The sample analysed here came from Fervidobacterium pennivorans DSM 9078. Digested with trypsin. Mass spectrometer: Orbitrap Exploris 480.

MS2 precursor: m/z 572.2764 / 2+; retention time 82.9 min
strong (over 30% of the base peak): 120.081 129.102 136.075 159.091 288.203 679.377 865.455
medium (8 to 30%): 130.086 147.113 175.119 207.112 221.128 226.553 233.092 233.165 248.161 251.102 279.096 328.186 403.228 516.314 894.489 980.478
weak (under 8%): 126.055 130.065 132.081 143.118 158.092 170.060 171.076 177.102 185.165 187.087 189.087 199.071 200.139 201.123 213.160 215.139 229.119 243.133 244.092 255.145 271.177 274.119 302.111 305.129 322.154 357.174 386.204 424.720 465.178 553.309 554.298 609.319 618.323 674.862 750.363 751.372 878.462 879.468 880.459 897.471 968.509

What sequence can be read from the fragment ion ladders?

Precursor at m/z 572.2764 and 2+, hence neutral mass 1142.538 Da.

y ions: C-terminus first, starting mass water plus a proton (19.018):
y1 175.119: +156.101 = R
y2 288.203: +113.084 = L/I
y3 403.228: +115.025 = D
y4 516.314: +113.086 = L/I
y5 679.377: +163.063 = Y
y6 865.455: +186.078 = W
y7 980.478: +115.023 = D
The last y ion falls 163.07 short of MH+, which corresponds to Y

b-ion ladder, read starting at the N-terminus, from a single proton (1.007):
b2 279.096: +278.089 = a gap, perhaps D + Y, or M + M(+15.99)
b3 465.178: +186.082 = W

Answer: the peptide is YDWYLDLR, with calculated mass 1142.540 Da. The steps do not tell L from I, so the letters chosen there are not shown by the ladders.

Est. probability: 0.99
Marked peaks: 136.075 is Imm-Y, 159.091 is Imm-W, 288.203 is y2, 679.377 is y5, 865.455 is y6, 980.478 is y7, 251.102 is a2, 516.314 is y4, 175.119 is y1, 279.096 is b2, 403.228 is y3, 201.123 is int(LD-CO), 424.720 is y6-NH3++, 302.111 is int(DW), 465.178 is b3, 271.177 is y2-NH3, 229.119 is int(LD), 274.119 is int(DW-CO), 158.092 is y1-NH3, 386.204 is y3-NH3